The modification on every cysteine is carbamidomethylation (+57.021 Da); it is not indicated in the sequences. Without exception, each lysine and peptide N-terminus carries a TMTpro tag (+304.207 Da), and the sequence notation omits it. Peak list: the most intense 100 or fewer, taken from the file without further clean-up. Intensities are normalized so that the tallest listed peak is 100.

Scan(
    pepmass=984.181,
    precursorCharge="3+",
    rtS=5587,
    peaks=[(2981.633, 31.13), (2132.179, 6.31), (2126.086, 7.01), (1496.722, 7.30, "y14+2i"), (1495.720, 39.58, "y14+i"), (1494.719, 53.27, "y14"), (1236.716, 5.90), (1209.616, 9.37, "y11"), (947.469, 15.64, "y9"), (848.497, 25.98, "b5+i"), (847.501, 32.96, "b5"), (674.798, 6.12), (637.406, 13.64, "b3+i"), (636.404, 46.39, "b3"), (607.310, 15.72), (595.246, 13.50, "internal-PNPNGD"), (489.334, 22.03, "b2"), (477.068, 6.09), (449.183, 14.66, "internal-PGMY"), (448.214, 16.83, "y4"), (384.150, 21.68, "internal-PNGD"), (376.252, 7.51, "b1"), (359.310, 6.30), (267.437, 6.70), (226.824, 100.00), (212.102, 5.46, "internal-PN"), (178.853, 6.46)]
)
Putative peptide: AIFPNPNGDLLPGMYVTALVDEGSR
Conf.: 90%
Mods: only the fixed ones | Chemical formula: C126[13C]7H209N31[15N]2O40S | Stretches of unproven order: P4-N5, P6-L11, P12-M14, Y15-V16, T17-D21, E22-R25

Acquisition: The digesting enzyme was trypsin. These spectra were measured on Orbitrap Fusion Lumos.